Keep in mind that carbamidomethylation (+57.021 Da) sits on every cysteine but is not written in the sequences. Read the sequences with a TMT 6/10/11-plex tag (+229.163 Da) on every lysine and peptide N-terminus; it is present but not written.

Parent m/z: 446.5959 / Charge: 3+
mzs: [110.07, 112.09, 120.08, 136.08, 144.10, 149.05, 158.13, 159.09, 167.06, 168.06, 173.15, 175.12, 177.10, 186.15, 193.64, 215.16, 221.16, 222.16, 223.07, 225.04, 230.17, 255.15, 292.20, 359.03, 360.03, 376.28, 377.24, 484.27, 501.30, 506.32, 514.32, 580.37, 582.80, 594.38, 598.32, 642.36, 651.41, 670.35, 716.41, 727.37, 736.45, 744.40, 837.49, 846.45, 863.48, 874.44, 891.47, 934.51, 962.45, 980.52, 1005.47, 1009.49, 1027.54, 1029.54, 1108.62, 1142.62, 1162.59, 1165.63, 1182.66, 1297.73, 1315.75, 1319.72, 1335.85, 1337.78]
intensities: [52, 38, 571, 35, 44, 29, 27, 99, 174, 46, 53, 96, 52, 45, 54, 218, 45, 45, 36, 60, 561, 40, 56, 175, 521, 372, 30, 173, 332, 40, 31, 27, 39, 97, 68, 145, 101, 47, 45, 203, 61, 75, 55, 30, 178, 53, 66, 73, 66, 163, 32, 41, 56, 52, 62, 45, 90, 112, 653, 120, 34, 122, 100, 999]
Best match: RDWGFAK [0.99]
PTMs: only the fixed ones
Elemental formula: C57[13C]8H98N14[15N]2O14
Calculated monoisotopic mass: 1336.7658 Da
Precursor mass error: +0.1 ppm
Cleavages seen: 6 of 6
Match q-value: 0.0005
From protein: GDP-mannose 4,6-dehydratase (gmd, Q0K7P5)
Observed mass: 1336.766 Da
Residues the ladder does not order: none
Peak annotations:
1337.78: precursor
120.08: immonium F
230.17: whole tag
376.28: y1
501.30: b2
727.37: b4-NH3
863.48: a5
484.27: b2-NH3
651.41: y4
159.09: immonium W
594.38: y3
744.40: b4
891.47: b5
837.49: y5
193.64: b1(2+)
874.44: b5-NH3
670.35: b3-NH3
716.41: a4
112.09: immonium R-NH3

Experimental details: The analysed material came from Cupriavidus necator H16. Sample details: strain: H16; material: cells. Protein digestion was performed with trypsin. Recorded on Q Exactive. Processing: isotope clusters collapsed and converted to charge 1; other peaks left as measured.